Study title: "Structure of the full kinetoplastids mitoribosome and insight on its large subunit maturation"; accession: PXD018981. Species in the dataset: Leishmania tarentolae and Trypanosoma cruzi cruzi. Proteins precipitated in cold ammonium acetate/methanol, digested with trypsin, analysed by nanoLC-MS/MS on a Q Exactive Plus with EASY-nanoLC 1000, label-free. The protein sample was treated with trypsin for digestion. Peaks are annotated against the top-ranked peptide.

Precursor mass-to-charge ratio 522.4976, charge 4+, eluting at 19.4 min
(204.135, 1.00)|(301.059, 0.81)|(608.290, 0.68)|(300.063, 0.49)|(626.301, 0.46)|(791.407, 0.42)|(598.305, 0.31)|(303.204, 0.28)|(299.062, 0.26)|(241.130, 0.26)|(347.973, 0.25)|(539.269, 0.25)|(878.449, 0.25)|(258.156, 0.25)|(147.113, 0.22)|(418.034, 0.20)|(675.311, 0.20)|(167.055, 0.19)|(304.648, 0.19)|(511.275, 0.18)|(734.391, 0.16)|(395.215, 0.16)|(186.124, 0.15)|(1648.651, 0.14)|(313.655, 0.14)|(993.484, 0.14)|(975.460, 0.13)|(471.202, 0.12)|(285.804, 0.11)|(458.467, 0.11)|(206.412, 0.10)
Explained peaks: 147.11 (y1); 186.12 (y2-18); 204.14 (y2); 241.13 (b2-17); 258.16 (b2); 303.20 (y3); 304.65 (b6-18^2); 313.66 (b6^2); 395.22 (b3); 511.28 (a5); 539.27 (b5); 598.31 (a6); 608.29 (b6-18); 626.30 (b6); 734.39 (y7); 791.41 (y8); 878.45 (y9); 975.46 (y10-17)
Candidate: TRHGSSPGSNNNSGGDKMVGK (confidence 99%)
Modified residues: none; Elemental formula: C81H135N31O32S; Cleavages seen: 10 of 20; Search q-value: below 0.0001; Order taken from the database: T1-R2, G4-S5, P7-N12, G15-M18